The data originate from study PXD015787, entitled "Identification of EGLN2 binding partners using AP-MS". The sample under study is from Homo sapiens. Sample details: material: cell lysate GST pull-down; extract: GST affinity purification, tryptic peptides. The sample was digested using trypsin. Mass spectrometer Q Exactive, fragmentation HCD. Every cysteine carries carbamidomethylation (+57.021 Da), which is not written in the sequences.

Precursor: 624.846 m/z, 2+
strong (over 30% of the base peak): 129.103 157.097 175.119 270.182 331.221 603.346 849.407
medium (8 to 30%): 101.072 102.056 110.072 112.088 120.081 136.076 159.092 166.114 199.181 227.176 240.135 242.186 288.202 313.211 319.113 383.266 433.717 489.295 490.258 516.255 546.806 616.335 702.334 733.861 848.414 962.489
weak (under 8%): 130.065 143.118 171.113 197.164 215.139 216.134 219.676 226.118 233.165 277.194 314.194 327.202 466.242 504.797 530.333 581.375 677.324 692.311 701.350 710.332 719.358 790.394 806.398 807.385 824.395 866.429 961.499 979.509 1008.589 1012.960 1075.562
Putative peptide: [Carbamyl]-LLIFWSDRR
Estimated confidence: 0.90
Modified residues: carbamylation on the N-terminus; Molecular formula: C58H89N17O14; Calculated monoisotopic mass: 1247.6775 Da; Protein: Prolyl hydroxylase EGLN2 (EGLN2, Q96KS0); Protein's organism: Homo sapiens; Observed mass: 1247.677 Da
Fragment ions: 112.088 (imm. R-NH3) | 120.081 (imm. F) | 129.103 (a1) | 157.097 (b1) | 159.092 (imm. W) | 175.119 (y1) | 199.181 (internal-LI-CO) | 227.176 (internal-LI) | 242.186 (a2) | 270.182 (b2) | 313.211 (y2-H2O) | 314.194 (y2-NH3) | 331.221 (y2) | 383.266 (b3) | 433.717 (y6(2+)) | 490.258 (y7(2+)) | 516.255 (y4-NH3) | 530.333 (b4) | 546.806 (y8(2+)) | 616.335 (parent-NH3(2+)) | 701.350 (y5-H2O) | 702.334 (y5-NH3) | 719.358 (y5) | 848.414 (y6-H2O) | 849.407 (y6-NH3) | 866.429 (y6) | 961.499 (y7-H2O) | 962.489 (y7-NH3) | 979.509 (y7) | 1075.562 (y8-NH3)